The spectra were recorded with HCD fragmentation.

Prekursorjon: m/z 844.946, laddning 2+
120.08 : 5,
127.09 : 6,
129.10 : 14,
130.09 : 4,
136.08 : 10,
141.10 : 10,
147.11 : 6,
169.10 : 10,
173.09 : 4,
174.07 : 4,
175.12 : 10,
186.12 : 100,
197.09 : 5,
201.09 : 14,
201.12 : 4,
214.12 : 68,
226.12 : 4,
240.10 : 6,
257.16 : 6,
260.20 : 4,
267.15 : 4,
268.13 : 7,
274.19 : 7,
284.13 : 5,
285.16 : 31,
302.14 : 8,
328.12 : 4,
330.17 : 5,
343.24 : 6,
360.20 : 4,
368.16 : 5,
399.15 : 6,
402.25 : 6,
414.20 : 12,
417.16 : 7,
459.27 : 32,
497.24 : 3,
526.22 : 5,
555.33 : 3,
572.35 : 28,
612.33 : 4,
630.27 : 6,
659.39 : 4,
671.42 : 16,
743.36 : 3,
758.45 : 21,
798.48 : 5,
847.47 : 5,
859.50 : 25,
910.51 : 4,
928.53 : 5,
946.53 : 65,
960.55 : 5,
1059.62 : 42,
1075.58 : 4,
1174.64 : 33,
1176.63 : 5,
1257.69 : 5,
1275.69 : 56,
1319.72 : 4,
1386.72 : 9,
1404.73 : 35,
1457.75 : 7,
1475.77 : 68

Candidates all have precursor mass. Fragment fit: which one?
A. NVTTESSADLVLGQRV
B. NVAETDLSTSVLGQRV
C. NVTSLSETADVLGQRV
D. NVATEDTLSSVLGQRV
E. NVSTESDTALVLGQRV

B = NVAETDLSTSVLGQRV. Matching the b and y ions to the spectrum gives 7 for A, 18 for B, 7 for C, 13 for D and 7 for E.

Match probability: 0.99
Fragment matches:
- a2+, 186.12
- b2+, 214.12
- y14+, 1475.77
- y9+, 946.53
- y12+, 1275.69
- y10+, 1059.62
- y13+, 1404.73
- y11+, 1174.64
- y4+, 459.27
- b3+, 285.16
- y5+, 572.35
- y8+, 859.50
- y7+, 758.45
- y6+, 671.42
- int. AE, 201.09
- b4+, 414.20
- y13-H2O+, 1386.72
- int. AET, 302.14
- y14-H2O+, 1457.75
- int. AETD, 417.16
- y2+, 274.19
- b3-NH3+, 268.13
- a3+, 257.16
- b6+, 630.27
- y3+, 402.25
- b2-NH3+, 197.09
- y12-H2O+, 1257.69
- y9-H2O+, 928.53
- int. TDL, 330.17
- int. AET-H2O, 284.13
- int. AE-CO, 173.09
- b3-H2O+, 267.15
- int. LS, 201.12
- y5-NH3+, 555.33
- b5-H2O+, 497.24
- b7+, 743.36